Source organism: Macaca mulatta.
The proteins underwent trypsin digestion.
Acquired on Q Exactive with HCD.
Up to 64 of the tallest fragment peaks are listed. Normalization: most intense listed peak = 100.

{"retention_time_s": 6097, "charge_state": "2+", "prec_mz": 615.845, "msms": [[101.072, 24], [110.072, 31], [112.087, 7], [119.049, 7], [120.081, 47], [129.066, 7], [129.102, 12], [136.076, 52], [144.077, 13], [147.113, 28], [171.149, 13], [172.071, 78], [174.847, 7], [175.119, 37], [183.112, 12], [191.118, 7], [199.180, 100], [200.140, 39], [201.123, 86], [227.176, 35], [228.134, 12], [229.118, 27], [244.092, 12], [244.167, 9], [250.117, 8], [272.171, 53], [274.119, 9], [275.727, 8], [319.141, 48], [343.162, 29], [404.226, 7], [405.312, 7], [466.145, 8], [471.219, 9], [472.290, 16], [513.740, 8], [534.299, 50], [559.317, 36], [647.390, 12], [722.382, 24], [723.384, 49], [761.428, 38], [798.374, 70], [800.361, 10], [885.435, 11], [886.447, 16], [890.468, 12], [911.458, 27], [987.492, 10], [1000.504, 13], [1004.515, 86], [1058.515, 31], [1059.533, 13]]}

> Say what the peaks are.
175.119 is y1 +R, 272.171 is y2 +P, 534.299 is y4 +YV, 647.390 is y5 +L, 761.428 is y6 +N, 890.468 is y7 +E, 1004.515 is y8 +N, 227.176 is b2 +LL, 987.492 is y8-NH3, 199.180 is a2, 471.219 is internal LNEN, 112.087 is immonium R-NH3, 136.076 is immonium Y

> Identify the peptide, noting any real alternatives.
LLNENLYVPR [near certain]

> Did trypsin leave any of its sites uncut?
No missed sites.

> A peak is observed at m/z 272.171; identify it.
The ion y2 gives the peak at m/z 272.171; it corresponds to the last 2 residues (PR), charge 1+.

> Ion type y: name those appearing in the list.
y1, y2, y4, y5, y6, y7 and y8.

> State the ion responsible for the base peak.
Peak at m/z 199.180, assigned a2: the first 2 residues (LL), charge 1+, minus CO.